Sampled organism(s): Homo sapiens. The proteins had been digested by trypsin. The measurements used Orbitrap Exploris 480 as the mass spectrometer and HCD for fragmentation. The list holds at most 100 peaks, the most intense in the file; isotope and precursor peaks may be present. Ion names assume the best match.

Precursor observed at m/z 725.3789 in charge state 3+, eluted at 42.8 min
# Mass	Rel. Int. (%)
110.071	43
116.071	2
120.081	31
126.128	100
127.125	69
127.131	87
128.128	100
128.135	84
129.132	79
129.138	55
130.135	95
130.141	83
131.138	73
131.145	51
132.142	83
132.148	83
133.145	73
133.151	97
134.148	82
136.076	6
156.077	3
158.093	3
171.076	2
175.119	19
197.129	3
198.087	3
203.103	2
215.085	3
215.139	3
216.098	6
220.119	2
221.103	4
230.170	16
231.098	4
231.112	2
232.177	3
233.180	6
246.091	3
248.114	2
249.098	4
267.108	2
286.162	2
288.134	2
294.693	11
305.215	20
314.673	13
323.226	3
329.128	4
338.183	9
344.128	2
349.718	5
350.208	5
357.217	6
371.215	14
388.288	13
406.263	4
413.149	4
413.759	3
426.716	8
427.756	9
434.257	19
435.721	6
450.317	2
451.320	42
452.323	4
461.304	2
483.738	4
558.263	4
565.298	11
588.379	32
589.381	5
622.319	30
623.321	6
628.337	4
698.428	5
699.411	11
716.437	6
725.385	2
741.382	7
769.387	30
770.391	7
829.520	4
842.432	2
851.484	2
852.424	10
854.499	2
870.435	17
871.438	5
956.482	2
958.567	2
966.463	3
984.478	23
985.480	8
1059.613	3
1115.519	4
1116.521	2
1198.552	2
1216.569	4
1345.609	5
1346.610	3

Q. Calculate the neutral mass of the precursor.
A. The calculation (m/z − 1.00728) × 3 returns 2173.115 Da.

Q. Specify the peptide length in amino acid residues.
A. Peptide length = 13 residues.

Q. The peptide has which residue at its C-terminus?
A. Lysine (K)

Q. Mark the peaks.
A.
* 110.071 = Imm-H
* 120.081 = Imm-F
* 126.128 = tag reporter
* 127.125 = tag reporter
* 127.131 = tag reporter
* 128.128 = tag reporter
* 128.135 = tag reporter
* 129.132 = tag reporter
* 129.138 = tag reporter
* 130.135 = tag reporter
* 130.141 = tag reporter
* 131.138 = tag reporter
* 131.145 = tag reporter
* 132.142 = tag reporter
* 132.148 = tag reporter
* 133.145 = tag reporter
* 133.151 = tag reporter
* 134.148 = tag reporter
* 198.087 = internal TN-H2O
* 203.103 = internal TE-CO
* 216.098 = internal TN
* 231.098 = internal TE
* 246.091 = internal NM
* 294.693 = y2++
* 305.215 = whole tag
* 350.208 = y3-NH3++
* 406.263 = a1+
* 434.257 = b1+
* 451.320 = y1+
* 452.323 = y1+ isotope
* 565.298 = b2+
* 588.379 = y2+
* 589.381 = y2+ isotope
* 622.319 = b3+
* 623.321 = b3+ isotope
* 698.428 = y3-H2O+
* 699.411 = y3-NH3+
* 716.437 = y3+
* 769.387 = b4+
* 770.391 = b4+ isotope
* 829.520 = y4+
* 852.424 = b5-H2O+
* 870.435 = b5+
* 871.438 = b5+ isotope
* 956.482 = a6+
* 958.567 = y5+
* 966.463 = b6-H2O+
* 984.478 = b6+
* 985.480 = b6+ isotope
* 1059.613 = y6+
* 1115.519 = b7+
* 1116.521 = b7+ isotope
* 1198.552 = b8-H2O+
* 1216.569 = b8+
* 1345.609 = b9+
* 1346.610 = b9+ isotope

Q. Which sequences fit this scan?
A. [TMTpro]-EMGFTNMTEIQHK[TMTpro]
Conf.: 99%

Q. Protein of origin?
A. ATP-dependent RNA helicase DDX18 (DDX18, Q9NVP1), residues 196 to 208.

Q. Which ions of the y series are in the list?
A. y1, y2, y3, y4, y5 and y6.

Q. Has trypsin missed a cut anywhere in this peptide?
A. No missed cleavages.